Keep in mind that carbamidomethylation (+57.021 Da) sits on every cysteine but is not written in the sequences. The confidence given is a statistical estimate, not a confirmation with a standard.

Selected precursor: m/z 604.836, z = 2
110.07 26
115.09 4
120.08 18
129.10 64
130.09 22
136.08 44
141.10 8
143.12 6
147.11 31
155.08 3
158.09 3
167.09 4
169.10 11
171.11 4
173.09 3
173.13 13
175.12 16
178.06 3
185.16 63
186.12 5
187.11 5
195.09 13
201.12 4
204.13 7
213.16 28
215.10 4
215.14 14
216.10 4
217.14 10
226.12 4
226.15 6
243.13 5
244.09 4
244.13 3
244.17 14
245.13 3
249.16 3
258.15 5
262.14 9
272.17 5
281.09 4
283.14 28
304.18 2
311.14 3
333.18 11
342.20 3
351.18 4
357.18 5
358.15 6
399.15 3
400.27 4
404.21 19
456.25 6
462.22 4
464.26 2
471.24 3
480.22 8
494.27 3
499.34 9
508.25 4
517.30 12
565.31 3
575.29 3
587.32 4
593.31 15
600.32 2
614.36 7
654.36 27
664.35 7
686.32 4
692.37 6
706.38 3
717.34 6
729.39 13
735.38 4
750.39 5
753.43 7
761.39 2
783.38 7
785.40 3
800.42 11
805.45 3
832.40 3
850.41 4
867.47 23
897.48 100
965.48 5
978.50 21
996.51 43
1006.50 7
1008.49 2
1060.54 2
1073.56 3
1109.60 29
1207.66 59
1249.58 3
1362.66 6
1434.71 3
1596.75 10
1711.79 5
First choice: VLENVHIAAN(+0.98)K
Confidence: 0.99
PTMs: deamidation on N10 | Monoisotopic mass: 1207.6561 Da | Cleavages seen: 10 of 10 | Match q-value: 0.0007 | Species: Brachypodium distachyon | Neutral mass: 1207.657 Da
Identified fragments: y1 at 147.11; y2 at 262.14; y3 at 333.18; y4 at 404.21; y5 at 517.30; y6 at 654.36; y7 at 753.43; y8 at 867.47; y9 at 996.51; y10 at 1109.60; b2 at 213.16; b3 at 342.20; b4 at 456.25; b6 at 692.37; b7 at 805.45; y1-H2O at 129.10; y1-NH3 at 130.09; y2-H2O at 244.13; y9-H2O at 978.50; a2 at 185.16; NVH internal at 351.18; LEN internal at 357.18; NVHI internal at 464.26; ENVH internal at 480.22; Imm-H at 110.07

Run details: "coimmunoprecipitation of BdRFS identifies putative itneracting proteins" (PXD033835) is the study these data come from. The sample comes from Brachypodium distachyon. Sample details: material: leaf; health: healthy; extract: co-immunoprecipitation eluate, in-gel trypsin digest. The peptides result from digestion with trypsin. Measurements were performed with Q Exactive HF as the instrument. Multiply charged fragments may be listed at their singly charged m/z, since the data were charge-deconvoluted.